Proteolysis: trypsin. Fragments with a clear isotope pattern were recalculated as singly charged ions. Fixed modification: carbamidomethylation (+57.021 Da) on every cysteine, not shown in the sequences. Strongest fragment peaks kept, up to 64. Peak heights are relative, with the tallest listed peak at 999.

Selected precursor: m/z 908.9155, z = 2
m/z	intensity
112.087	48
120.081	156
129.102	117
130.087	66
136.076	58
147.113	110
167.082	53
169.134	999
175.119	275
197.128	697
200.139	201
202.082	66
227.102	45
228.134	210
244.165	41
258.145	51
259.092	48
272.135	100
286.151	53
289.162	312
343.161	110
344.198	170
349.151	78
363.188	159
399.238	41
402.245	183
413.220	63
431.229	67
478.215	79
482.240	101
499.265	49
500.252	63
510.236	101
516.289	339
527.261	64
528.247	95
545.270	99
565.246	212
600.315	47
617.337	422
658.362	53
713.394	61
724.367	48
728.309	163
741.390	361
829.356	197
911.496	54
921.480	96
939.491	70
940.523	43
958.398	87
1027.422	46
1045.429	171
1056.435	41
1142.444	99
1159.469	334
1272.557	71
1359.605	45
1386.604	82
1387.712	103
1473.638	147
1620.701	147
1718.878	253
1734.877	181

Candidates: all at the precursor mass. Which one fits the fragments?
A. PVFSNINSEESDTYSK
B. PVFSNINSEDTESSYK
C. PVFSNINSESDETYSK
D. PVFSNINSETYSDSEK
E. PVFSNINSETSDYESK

Option D, PVFSNINSETYSDSEK.

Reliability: firm
Matched peaks: {"120.08": "Imm-F", "129.10": "y1-H2O", "130.09": "y1-NH3", "136.08": "Imm-Y", "147.11": "y1", "169.13": "a2", "197.13": "b2", "200.14": "int(NI-CO)", "202.08": "int(SN)", "228.13": "int(NI)", "258.15": "y2-H2O", "344.20": "b3", "349.15": "int(FSN)", "363.19": "y3", "413.22": "b4-H2O", "431.23": "b4", "478.22": "y4", "527.26": "b5-H2O", "528.25": "b5-NH3", "545.27": "b5", "565.25": "y5", "658.36": "b6", "728.31": "y6", "829.36": "y7", "958.40": "y8", "1027.42": "y9-H2O", "1045.43": "y9", "1142.44": "y10-NH3", "1159.47": "y10", "1272.56": "y11", "1386.60": "y12", "1473.64": "y13", "1620.70": "y14"}